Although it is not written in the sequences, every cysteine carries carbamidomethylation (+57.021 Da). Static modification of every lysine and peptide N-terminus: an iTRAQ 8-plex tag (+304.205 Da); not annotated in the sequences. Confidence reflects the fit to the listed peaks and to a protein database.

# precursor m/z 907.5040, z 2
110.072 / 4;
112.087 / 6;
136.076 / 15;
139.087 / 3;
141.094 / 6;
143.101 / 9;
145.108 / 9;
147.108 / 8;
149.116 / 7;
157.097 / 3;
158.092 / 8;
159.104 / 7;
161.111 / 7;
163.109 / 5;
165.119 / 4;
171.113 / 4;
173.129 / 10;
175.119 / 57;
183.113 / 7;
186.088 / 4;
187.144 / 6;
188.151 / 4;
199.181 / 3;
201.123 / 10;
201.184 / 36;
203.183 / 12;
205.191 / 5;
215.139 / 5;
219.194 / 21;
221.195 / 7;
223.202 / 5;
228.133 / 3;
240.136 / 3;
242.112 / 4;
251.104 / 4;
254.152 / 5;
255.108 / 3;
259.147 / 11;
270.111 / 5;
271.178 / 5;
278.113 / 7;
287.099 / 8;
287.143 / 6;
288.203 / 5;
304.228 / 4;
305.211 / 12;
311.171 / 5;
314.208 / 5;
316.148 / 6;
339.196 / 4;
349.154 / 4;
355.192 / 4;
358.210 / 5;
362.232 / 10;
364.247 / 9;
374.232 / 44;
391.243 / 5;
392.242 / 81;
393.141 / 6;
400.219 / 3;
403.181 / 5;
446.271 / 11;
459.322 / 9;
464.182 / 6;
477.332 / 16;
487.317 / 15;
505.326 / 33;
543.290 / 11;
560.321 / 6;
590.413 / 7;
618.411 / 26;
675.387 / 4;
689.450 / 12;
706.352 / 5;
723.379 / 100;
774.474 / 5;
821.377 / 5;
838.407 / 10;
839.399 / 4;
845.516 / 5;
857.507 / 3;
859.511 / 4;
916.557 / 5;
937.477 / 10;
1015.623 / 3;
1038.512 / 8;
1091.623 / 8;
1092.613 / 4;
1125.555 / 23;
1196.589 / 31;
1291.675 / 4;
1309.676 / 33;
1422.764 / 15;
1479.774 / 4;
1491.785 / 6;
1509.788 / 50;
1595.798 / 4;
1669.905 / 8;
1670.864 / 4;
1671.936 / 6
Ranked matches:
  SILASTVDYNASIR (very high, 99%)
Intensity explained: 64%
Protein match: Mechanosensitive ion channel MscS domain-containing protein (PHATRDRAFT_45221, B7FWW3)
Organism: Phaeodactylum tricornutum
Observed mass: 1812.993 Da
Order not fixed by the main ion series: A11-S12
Ions assigned:
  723.379 y6
  392.242 b1
  175.119 y1
  1509.788 b12-NH3
  505.326 b2
  1309.676 y12
  1196.589 y11
  618.411 b3
  1125.555 y10
  477.332 a2
  136.076 Y immonium
  487.317 b2-H2O
  1422.764 y13
  689.450 b4
  305.211 tag ion
  543.290 y5-NH3
  446.271 y4
  201.123 int. TV
  173.129 int. TV-CO
  838.407 y7
  937.477 y8
  364.247 a1
  158.092 y1-NH3
  1091.623 b8
  1038.512 y9
  590.413 a3
  278.113 int. YN
  183.113 int. TV-H2O
  316.148 int. TVD
  393.141 int. DYN
  560.321 y5
  112.087 R-NH3 immonium
  358.210 y3-NH3
  271.178 y2-NH3
  821.377 y7-NH3
  288.203 y2
  706.352 y6-NH3
  403.181 int. STVD
  186.088 int. NA
  859.511 b6-H2O
  1291.675 y12-H2O

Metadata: In terms of species, the sample is from Phaeodactylum tricornutum. The sample: material: cells. The enzyme used for digestion was trypsin. MS instrument: LTQ Orbitrap Velos.